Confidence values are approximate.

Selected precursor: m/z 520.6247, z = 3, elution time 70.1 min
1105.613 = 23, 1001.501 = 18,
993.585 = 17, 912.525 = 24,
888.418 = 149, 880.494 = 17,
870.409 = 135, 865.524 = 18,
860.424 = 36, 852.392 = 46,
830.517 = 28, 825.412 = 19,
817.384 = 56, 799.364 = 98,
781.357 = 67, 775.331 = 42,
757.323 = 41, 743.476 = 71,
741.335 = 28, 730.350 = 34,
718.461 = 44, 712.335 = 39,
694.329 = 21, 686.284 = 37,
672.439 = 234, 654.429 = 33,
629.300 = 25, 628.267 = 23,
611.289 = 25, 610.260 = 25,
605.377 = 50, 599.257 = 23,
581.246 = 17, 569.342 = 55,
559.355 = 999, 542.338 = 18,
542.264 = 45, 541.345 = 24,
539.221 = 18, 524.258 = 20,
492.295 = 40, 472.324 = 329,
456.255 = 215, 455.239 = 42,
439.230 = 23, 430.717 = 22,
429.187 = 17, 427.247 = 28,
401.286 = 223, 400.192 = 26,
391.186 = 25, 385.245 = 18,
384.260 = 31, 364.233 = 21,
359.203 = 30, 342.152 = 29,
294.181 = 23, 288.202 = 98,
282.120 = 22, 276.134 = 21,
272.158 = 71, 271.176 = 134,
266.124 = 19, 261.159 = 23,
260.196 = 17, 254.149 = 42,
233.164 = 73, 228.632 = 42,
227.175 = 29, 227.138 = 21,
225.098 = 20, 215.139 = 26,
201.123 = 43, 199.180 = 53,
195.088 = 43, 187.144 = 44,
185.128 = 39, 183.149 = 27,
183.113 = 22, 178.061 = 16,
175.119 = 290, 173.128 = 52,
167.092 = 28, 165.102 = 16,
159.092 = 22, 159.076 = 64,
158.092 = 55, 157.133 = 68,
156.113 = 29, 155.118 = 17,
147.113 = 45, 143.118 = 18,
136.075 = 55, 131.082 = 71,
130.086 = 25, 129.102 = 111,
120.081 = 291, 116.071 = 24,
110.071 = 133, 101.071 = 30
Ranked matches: {"LFGHSSTSALSAILR": 0.99}
Chemical formula: C69H114N20O21 | Share of listed intensity explained: 69% | Bonds covered: 11 of 14 | Organism: Homo sapiens | Observed mass: 1558.852 Da | Order not fixed by the main ion series: L1-F2, G3-H4
Fragment matches:
  110.07 immonium H
  120.08 immonium F
  131.08 int SA-CO
  157.13 int AL-CO
  158.09 y1-NH3
  159.08 int SA
  167.09 int GH-CO
  173.13 int LS-CO
  175.12 y1
  183.11 int LS-H2O
  185.13 int AL
  195.09 int GH
  201.12 int LS
  225.10 int HS
  233.16 a2
  254.15 int SAL-H2O
  261.16 b2
  271.18 y2-NH3
  272.16 int SAL
  282.12 int GHS
  288.20 y2
  384.26 y3-NH3
  385.25 int LSAI
  400.19 b8-H2O++
  401.29 y3
  427.25 a4
  429.19 int FGHS
  455.24 b4
  472.32 y4
  524.26 b5-H2O
  541.35 y5-H2O
  559.36 y5
  611.29 b6-H2O
  629.30 b6
  654.43 y6-H2O
  672.44 y6
  712.34 b7-H2O
  730.35 b7
  743.48 y7
  817.38 b8
  860.42 a9
  870.41 b9-H2O
  888.42 b9
  1001.50 b10
  1105.61 y11
Likely also present: LLHQLIFQIPPSR [z=3] - b2 227.18, y3 359.20, b3 364.23, y4 456.26, b4 492.30, y5 569.34, b5 605.38, b6 718.46, b7 865.52, b8 993.59

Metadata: The sample was obtained from Homo sapiens. The peptides come from proteins digested with trypsin. Note that the data were acquired on Q Exactive Plus with HCD fragmentation.